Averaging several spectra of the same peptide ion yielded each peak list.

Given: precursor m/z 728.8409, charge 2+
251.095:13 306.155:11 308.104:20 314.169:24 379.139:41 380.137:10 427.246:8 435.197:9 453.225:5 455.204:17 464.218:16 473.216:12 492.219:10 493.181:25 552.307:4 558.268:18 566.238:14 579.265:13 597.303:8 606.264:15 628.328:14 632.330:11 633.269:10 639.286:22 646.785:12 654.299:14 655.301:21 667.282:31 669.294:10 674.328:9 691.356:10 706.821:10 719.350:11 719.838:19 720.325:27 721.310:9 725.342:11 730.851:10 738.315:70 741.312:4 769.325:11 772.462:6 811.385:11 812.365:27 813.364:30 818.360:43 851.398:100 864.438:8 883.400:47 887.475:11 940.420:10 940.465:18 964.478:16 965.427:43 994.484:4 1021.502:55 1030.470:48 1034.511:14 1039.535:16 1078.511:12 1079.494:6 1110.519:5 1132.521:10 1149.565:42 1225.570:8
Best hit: FC(+57.02)QGLLATMEMR, secure, 99%
Modifications: carbamidomethylation on C2; Chemical formula: C61H101N17O18S3; Calculated monoisotopic mass: 1455.6673 Da; Intensity explained: 42%; Bonds covered: 10 of 11
What each peak is:
- y7, 851.40
- y6, 738.32
- y9, 1021.50
- y10, 1149.57
- y5, 667.28
- prec-NH3++, 720.33
- b4, 493.18
- y11++, 655.30
- b2, 308.10
- prec-H2O++, 719.84
- y8, 964.48
- b5, 606.26
- y4, 566.24
- y11-NH3++, 646.79
- y2, 306.16
- b6, 719.35
- y10-NH3, 1132.52
- a6, 691.36
- y3, 435.20

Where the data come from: The material is from Zea mays. Precursor fragmentation: CID.